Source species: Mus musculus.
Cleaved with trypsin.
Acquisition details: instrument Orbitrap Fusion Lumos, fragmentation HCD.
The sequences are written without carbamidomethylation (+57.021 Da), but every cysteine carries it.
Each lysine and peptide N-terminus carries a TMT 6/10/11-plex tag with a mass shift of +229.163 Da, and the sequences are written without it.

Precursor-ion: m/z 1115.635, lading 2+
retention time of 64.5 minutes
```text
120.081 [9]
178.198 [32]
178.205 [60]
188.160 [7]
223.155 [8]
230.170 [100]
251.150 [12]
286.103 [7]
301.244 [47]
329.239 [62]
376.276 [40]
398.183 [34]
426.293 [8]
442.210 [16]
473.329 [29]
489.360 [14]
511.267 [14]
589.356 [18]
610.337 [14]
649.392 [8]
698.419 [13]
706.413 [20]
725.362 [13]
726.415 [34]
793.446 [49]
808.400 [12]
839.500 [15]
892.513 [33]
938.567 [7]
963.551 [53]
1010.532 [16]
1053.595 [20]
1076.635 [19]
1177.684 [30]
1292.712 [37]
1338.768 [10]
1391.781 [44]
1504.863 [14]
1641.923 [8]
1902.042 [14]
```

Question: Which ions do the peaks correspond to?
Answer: 376.276 = y(1), 489.360 = y(2), 649.392 = y(3), 706.413 = y(4), 793.446 = y(5), 892.513 = y(6), 963.551 = y(7), 1076.635 = y(8), 1177.684 = y(9), 1292.712 = y(10), 1391.781 = y(11), 1504.863 = y(12), 1641.923 = y(13), 1902.042 = y(15), 329.239 = b(1), 426.293 = b(2), 589.356 = b(3), 726.415 = b(4), 839.500 = b(5), 938.567 = b(6), 1053.595 = b(7), 1338.768 = b(10), 301.244 = a(1), 698.419 = a(4), 223.155 = int(HL-CO), 251.150 = int(HL), 398.183 = int(PYH), 511.267 = int(PYHL), 610.337 = int(PYHLV), 725.362 = int(PYHLVD), 230.170 = cleaved tag

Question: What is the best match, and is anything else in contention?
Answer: VPYHLVDTIAVSGCLK
Chance of being right: 0.99
Could also be: nothing close